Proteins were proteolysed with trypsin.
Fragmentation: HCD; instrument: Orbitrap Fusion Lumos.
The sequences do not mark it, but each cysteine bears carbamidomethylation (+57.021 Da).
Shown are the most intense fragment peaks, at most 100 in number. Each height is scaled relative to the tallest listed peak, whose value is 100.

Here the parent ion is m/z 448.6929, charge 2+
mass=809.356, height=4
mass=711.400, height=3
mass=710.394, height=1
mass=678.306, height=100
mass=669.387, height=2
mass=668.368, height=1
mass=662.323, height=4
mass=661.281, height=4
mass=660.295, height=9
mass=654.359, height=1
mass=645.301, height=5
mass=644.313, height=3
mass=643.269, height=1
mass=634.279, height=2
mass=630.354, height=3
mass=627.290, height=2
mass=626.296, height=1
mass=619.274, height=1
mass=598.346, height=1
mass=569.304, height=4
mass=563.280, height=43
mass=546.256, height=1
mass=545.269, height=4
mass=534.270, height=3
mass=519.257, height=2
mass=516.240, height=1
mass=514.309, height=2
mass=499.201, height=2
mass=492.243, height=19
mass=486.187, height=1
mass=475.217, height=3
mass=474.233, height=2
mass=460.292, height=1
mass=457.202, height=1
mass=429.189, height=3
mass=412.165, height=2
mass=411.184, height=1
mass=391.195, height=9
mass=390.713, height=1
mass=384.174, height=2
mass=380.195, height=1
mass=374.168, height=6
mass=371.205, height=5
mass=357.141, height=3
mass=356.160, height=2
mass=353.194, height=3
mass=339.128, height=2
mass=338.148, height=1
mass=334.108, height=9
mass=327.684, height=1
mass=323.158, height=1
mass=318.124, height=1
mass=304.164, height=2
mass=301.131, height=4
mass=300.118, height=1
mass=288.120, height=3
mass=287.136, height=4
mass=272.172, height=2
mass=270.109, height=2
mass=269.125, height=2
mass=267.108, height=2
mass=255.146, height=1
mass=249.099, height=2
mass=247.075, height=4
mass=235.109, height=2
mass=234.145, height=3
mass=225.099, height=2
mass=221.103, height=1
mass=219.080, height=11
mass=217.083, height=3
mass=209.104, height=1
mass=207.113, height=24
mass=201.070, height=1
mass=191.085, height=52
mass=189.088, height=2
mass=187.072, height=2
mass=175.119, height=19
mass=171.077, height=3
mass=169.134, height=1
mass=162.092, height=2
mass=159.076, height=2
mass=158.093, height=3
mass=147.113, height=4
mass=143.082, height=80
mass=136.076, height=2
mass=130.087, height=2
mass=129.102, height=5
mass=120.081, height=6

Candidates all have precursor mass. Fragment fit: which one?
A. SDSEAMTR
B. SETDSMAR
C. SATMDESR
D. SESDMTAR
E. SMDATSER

SMDATSER, choice E. How many b and y ions does each candidate match? 2 for A, 4 for B, 4 for C, 3 for D and 9 for E.

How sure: 99%
Peak identities:
y6+	678.306
a2+	191.085
y5+	563.280
y4+	492.243
y1+	175.119
b2+	219.080
y6-H2O+	660.295
y3+	391.195
b3+	334.108
y3-NH3+	374.168
y6-NH3+	661.281
y5-H2O+	545.269
MD internal	247.075
y7+	809.356
y2-NH3+	287.136
y4-NH3+	475.217
SE internal	217.083
y1-NH3+	158.093
TS-H2O internal	171.077
DAT internal	288.120
DA internal	187.072
DA-CO internal	159.076
y2+	304.164
TS internal	189.088
DAT-H2O internal	270.109
y4-H2O+	474.233
y5-NH3+	546.256
b2-H2O+	201.070